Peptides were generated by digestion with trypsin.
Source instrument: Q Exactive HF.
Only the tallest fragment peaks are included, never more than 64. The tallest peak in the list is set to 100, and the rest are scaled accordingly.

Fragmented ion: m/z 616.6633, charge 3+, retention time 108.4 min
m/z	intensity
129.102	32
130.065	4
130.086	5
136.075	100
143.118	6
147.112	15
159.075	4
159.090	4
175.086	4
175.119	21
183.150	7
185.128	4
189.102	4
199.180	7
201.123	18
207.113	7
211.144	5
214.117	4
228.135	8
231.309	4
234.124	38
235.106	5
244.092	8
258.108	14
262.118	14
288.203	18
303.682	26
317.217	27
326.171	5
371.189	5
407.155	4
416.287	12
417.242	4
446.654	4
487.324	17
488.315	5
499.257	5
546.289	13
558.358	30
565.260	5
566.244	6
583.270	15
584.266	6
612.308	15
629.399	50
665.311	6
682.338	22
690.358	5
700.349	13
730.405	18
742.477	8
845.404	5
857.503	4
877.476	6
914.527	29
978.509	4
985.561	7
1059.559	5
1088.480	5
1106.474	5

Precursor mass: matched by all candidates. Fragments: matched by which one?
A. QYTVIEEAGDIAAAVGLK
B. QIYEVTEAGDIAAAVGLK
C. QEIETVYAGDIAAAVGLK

Answer: C
How many b and y ions does each candidate match? 10 for A, 10 for B and 13 for C.

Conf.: almost certain, 99%
Peak identities: {"immonium Y": 136.075, "y7": 629.399, "y1-H2O": 129.102, "y6": 558.358, "y10": 914.527, "y3": 317.217, "b6-H2O": 682.338, "internal-TV": 201.123, "y5": 487.324, "y1": 147.112, "b5-H2O": 583.270, "b2": 258.108, "b6": 700.349, "y4": 416.287, "internal-AVG": 228.135, "internal-AGD": 244.092, "y8": 742.477, "y11": 985.561, "internal-YA-CO": 207.113, "b3": 371.189, "b10-H2O": 1088.480, "y1-NH3": 130.086, "internal-YA": 235.106, "b7-H2O": 845.404, "y9": 857.503, "internal-YAGD": 407.155, "internal-IA": 185.128, "internal-AAA": 214.117}